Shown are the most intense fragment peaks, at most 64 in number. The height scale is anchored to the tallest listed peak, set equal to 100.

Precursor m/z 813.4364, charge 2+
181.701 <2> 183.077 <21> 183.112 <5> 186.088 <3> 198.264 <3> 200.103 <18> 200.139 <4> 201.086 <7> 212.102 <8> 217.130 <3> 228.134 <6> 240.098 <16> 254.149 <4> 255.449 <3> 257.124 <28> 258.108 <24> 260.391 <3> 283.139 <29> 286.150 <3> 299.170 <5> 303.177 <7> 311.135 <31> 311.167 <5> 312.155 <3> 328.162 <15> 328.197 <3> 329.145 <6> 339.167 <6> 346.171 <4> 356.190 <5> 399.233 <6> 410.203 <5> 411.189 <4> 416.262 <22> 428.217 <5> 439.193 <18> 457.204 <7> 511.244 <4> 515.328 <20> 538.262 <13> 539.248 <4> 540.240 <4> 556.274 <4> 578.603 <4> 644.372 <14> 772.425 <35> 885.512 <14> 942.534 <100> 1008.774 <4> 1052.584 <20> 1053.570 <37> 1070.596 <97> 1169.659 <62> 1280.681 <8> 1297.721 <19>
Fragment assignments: y2 +QR 303.177 | y3 +L 416.262 | y4 +V 515.328 | y5 +E 644.372 | y6 +Q 772.425 | y7 +L 885.512 | y8 +G 942.534 | y9 +Q 1070.596 | y10 +V 1169.659 | y11 +Q 1297.721 | b2 +EA 201.086 | b3 +G 258.108 | b4 +A 329.145 | b5 +Q 457.204 | b6 +V 556.274 | y2-NH3 286.150 | y3-NH3 399.233 | y9-H2O 1052.584 | y9-NH3 1053.570 | y11-NH3 1280.681 | b2-H2O 183.077 | b3-H2O 240.098 | b4-H2O 311.135 | b5-H2O 439.193 | b6-H2O 538.262 | b6-NH3 539.248 | internal-QG 186.088 | internal-AQ 200.103 | internal-QV-CO 200.139 | internal-QV 228.134 | internal-GAQ 257.124 | internal-AQV 299.170 | internal-AGAQ 328.162 | internal-QVQ 356.190
Leading candidate: EAGAQVQGLQEVLQR
Est. probability: 0.99
Other candidates: none found
Calculated mass: 1624.8533 Da
Explained intensity: 86%
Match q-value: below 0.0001
Taxon: Leishmania mexicana
Observed mass: 1624.858 Da
Residues the ladder does not order: E1-A2, Q14-R15

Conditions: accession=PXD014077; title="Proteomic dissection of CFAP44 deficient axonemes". Sample: Leishmania mexicana MHOM/GT/2001/U1103. Proteins were cut into peptides with trypsin. The instrument in this experiment was Q Exactive; ions were fragmented by HCD.